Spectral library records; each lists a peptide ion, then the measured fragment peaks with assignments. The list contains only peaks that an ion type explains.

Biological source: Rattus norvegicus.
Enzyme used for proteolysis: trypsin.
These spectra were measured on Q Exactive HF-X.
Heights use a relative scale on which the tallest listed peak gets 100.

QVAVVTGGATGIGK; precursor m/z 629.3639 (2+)
200.140 | 100 a2; 210.120 | 27 b2-18; 211.110 | 9 b2-17; 228.130 | 54 b2; 270.180 | 9 internal VAV;
281.160 | 41 b3-18; 282.140 | 32 b3-17; 299.170 | 57 b3; 317.220 | 11 y3; 374.240 | 34 y4;
380.230 | 35 b4-18; 381.210 | 39 y9(2+); 398.240 | 21 b4; 475.290 | 30 y5; 479.300 | 10 b5-18;
546.330 | 8 y6; 603.350 | 16 y7; 620.350 | 36 parent-18(2+); 620.860 | 19 parent-17(2+); 660.370 | 59 y8;
743.410 | 10 y9-18; 761.410 | 96 y9; 860.480 | 85 y10; 923.500 | 8 b11-18; 959.550 | 29 y11;
1013.560 | 24 y12-17; 1030.590 | 63 y12
Probability: 99%

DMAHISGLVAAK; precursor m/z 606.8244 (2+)
200.140 | 13 y2-18; 218.150 | 48 y2; 219.080 | 40 a2; 247.070 | 31 b2; 289.190 | 58 y3;
357.210 | 13 internal SGLV; 388.260 | 12 y4; 448.270 | 60 y9(2+); 455.170 | 100 b4; 483.790 | 20 y10(2+);
540.260 | 14 a5; 558.360 | 13 y6; 568.250 | 36 b5; 645.390 | 76 y7; 655.290 | 14 b6;
712.310 | 27 b7; 758.480 | 68 y8; 825.390 | 68 b8; 895.540 | 24 y9; 924.460 | 33 b9;
995.510 | 15 b10
Probability: 99%

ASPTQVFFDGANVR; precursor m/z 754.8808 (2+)
228.130 | 7 a3; 238.120 | 4 b3-18; 311.170 | 3 internal TQV-18; 329.180 | 4 internal TQV; 339.170 | 7 b4-18;
371.200 | 4 y3-17; 467.230 | 4 b5-18; 485.230 | 6 b5; 516.290 | 64 y5; 566.300 | 6 b6-18;
567.780 | 4 y10-18(2+); 584.300 | 4 b6; 631.320 | 25 y6; 675.840 | 5 y12(2+); 676.340 | 6 y12(2+) isotope;
778.380 | 45 y7; 925.450 | 100 y8; 1024.520 | 53 y9; 1135.550 | 12 y10-17; 1152.580 | 21 y10;
1253.620 | 10 y11; 1350.690 | 5 y12
Probability: 99%